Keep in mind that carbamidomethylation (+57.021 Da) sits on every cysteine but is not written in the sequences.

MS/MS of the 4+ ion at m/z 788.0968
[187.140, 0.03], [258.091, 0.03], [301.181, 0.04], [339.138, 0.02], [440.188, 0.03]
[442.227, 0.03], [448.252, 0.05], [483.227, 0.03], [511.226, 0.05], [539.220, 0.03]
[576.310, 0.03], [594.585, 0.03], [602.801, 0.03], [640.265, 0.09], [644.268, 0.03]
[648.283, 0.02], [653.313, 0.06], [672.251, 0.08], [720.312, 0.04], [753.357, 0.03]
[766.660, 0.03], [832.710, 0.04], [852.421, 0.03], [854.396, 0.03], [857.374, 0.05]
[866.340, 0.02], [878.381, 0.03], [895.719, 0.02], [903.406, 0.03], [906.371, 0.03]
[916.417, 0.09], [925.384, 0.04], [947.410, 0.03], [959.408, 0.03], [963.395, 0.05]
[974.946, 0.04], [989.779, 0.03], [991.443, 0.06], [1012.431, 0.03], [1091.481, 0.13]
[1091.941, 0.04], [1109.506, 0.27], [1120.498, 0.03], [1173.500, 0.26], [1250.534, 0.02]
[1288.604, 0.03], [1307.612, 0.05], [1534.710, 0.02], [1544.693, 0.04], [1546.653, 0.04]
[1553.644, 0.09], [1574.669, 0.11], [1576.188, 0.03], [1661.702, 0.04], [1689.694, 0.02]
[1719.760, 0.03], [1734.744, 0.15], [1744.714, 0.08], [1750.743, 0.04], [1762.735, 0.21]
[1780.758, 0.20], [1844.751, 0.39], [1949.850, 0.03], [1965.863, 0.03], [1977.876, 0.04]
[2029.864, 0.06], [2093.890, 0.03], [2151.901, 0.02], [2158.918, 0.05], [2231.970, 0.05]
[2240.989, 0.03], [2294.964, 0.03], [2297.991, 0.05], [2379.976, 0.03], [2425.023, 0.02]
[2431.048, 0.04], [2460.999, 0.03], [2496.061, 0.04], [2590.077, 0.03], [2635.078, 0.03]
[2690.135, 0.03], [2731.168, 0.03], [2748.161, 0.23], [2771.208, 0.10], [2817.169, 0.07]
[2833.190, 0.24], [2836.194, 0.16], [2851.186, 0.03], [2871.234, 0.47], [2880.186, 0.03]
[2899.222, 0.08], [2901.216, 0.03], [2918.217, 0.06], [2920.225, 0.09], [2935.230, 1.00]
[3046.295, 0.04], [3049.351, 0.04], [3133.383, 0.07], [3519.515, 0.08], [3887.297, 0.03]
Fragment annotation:
448.252	y_4
753.357	y_7 +SAM[+15.9949]
916.417	y_8 +Y
1173.500	y_10 +PC
1844.751	y_15
2029.864	y_17 +GK
2158.918	y_18 +E
720.312	y_18^3+
2425.023	y_20 +EH
2496.061	y_21 +A
878.381	y_22^3+ +H
2690.135	y_23 +G
2935.230	y_26 +TSG
854.396	b_9
991.443	b_10 +H
1120.498	b_11 +E
653.313	b_13^2+ +GK
852.421	y_8-CH4SO
1109.506	y_10-CH4SO
1780.758	y_15-CH4SO
1965.863	y_17-CH4SO
2231.970	y_19-CH4SO
2817.169	y_25-NH3
2871.234	y_26-CH4SO
2918.217	y_26-NH3
442.227	b_5-H2O
1288.604	b_13-NH3
2379.976	b_21-NH3
339.138	internal SGGH
672.251	internal PYCNH
Top candidate: TLTSGGHAEHEGKPYCNHPCYSAM[+15.9949]FGPK, fairly confident
Modifications: oxidation on M24; Calculated monoisotopic mass: 3148.3590 Da; Bonds covered: 13 of 27; Species: Mus musculus; Observed mass: 3148.358 Da; Order not shown by the fragments: T1-L2, T3-G5, G12-K13, P14-H18, P19-C20, S22-M24, F25-K28

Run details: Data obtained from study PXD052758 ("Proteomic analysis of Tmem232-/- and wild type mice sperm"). Sample organism: Mus musculus. The protease here was trypsin. Instrument | timsTOF Pro. Fragments with a clear isotope pattern were recalculated as singly charged ions.